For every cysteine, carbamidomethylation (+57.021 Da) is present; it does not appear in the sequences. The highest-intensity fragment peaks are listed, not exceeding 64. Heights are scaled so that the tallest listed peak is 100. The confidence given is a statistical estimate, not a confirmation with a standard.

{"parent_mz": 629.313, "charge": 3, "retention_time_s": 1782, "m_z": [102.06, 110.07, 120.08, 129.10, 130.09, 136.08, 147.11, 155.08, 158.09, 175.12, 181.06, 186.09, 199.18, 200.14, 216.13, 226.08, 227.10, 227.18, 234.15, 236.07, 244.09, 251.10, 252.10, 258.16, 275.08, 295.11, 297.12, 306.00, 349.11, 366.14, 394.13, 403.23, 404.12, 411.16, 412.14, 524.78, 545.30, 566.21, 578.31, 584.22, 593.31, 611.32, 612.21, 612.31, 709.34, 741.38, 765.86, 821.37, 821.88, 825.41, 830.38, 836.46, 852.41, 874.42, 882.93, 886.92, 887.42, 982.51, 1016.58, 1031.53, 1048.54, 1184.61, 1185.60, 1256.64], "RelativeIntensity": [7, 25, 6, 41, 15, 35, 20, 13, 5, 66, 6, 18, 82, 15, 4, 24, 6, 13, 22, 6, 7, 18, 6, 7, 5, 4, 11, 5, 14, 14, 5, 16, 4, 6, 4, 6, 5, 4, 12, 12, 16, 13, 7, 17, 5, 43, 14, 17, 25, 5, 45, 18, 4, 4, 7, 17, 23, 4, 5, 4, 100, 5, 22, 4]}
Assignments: 175.12 = y1+; 545.30 = y4+; 836.46 = y6+; 1048.54 = y8+; 524.78 = y8++; 1185.60 = y9+; 593.31 = y9++; 1256.64 = y10+; 765.86 = y12++; 830.38 = y13++; 886.92 = y14++; 227.18 = b2+; 158.09 = y1-NH3+; 199.18 = a2+; 226.08 = internal-EN-H2O; 244.09 = internal-EN; 275.08 = internal-NC; 404.12 = internal-ENC; 102.06 = immonium E; 110.07 = immonium H; 136.08 = immonium Y; 887.42 = y14++ M+1
Best candidate: IIENCAHPDYKEQLR
Match confidence: 0.99
Elemental formula: C81H128N24O26S
Matched intensity: 53%
Bonds covered: 9 of 14
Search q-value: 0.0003
Measured neutral mass: 1884.917 Da
Residues whose order the peaks leave open: N4-C5, P8-D9, Y10-K11, E12-L14

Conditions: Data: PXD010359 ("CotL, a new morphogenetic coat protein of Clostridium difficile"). The sample material stems from Clostridioides difficile 630. The protein sample was treated with trypsin for digestion. Mass spectrometer Q Exactive HF, fragmentation HCD.